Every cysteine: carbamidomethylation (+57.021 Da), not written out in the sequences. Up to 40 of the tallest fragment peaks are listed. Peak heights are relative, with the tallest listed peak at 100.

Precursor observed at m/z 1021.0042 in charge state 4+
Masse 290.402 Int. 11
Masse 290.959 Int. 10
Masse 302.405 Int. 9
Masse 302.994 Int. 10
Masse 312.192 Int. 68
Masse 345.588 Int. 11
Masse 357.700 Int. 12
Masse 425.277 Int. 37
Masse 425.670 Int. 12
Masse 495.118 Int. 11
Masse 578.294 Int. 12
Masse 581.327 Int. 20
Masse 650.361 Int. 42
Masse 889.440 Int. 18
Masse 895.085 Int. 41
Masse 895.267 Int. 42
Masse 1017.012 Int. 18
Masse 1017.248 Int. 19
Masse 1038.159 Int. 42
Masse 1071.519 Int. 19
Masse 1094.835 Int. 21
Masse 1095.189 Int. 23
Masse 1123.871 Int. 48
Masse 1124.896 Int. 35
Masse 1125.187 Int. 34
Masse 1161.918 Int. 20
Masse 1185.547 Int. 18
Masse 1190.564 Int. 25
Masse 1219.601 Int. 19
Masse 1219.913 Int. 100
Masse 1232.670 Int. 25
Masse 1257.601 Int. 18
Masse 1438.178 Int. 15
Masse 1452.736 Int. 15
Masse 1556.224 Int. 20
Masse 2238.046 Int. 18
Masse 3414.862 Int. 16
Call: TPLLSSLSATSNNSTVACIDRN[Deamidated]GLQSCPIKEDSFLQR, tentative
Observed mass: 4079.988 Da
Assignments:
mz,ion
650.361,y5
1232.670,y10
889.440,y15^2
1094.835,y29^3
1123.871,y30^3
1190.564,y32^3
1219.601,y33^3
312.192,b3
425.277,b4
581.327,b6-18

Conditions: Sample species: Homo sapiens. Sample conditions: material: cells; genotype: EGFR Y998A; treatment: EGF; extract: EGFR immunoprecipitate; method: AP-MS, Q Exactive. Digestion of the proteins employed trypsin. Peptide fragmentation: HCD.